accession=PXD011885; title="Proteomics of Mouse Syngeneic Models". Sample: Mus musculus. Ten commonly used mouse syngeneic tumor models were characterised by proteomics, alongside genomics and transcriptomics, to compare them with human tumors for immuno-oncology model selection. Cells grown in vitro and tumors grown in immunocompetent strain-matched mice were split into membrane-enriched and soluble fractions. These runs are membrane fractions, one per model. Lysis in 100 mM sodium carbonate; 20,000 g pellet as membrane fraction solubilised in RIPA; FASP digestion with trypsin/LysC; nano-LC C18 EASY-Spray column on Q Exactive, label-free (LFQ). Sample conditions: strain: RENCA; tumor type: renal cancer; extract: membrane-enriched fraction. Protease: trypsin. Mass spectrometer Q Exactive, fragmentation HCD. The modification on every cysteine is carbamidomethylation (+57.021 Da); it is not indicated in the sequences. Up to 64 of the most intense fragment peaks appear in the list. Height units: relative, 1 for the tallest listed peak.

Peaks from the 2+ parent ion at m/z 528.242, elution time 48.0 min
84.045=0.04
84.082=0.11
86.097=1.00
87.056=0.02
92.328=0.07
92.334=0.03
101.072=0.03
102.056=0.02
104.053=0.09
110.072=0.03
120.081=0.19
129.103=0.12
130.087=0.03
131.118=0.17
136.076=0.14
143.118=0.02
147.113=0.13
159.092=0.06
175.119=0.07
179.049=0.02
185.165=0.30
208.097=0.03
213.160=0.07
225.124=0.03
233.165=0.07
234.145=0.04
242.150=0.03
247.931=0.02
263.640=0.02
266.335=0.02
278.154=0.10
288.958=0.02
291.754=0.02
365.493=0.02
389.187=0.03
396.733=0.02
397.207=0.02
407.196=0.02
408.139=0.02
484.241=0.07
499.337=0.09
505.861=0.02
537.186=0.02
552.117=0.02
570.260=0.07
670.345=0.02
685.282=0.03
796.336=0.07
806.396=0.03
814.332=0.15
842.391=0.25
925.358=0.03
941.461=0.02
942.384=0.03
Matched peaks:
84.045,E-H2O immonium
84.082,K-NH3 immonium
86.097,L/I immonium
101.072,Q immonium
102.056,E immonium
104.053,M immonium
129.103,y1-H2O
130.087,y1-NH3
136.076,Y immonium
147.113,y1
225.124,b2-NH3
242.150,b2
278.154,y2
389.187,y3-H2O
407.196,y3
408.139,internal-EDY
537.186,internal-EDYE
570.260,y4
685.282,y5
814.332,y6
925.358,y7-NH3
942.384,y7
Leading candidate: LQEDYEMK, probability 99%
Modifications: none | Elemental formula: C45H70N10O17S | Order not shown by the fragments: none